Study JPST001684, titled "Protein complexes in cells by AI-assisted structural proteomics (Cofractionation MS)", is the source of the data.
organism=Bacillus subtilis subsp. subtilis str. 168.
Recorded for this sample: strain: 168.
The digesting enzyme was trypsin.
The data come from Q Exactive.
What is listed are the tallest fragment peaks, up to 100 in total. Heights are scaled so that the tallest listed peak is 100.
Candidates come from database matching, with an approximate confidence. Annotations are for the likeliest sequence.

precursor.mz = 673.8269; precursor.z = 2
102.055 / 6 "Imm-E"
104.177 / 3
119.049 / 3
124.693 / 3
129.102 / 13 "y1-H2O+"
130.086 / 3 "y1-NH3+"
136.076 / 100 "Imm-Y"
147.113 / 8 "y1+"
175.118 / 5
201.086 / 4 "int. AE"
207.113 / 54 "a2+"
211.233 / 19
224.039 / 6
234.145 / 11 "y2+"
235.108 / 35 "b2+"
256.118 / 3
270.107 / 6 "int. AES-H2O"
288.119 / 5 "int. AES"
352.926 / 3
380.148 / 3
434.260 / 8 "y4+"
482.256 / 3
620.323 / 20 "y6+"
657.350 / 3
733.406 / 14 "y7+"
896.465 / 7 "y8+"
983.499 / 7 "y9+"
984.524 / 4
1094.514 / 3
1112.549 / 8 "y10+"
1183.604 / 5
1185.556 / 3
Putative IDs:
1. YAESYLGETVSK (firm)
Elemental formula: C60H91N13O22
Precursor error: -0.7 ppm
Matched intensity: 82%
Bond coverage: 8 of 11
Protein: Chaperone protein DnaK (dnaK, P17820)
Organism: Bacillus subtilis
Measured neutral mass: 1345.639 Da
Specificity: one end was not made by the enzyme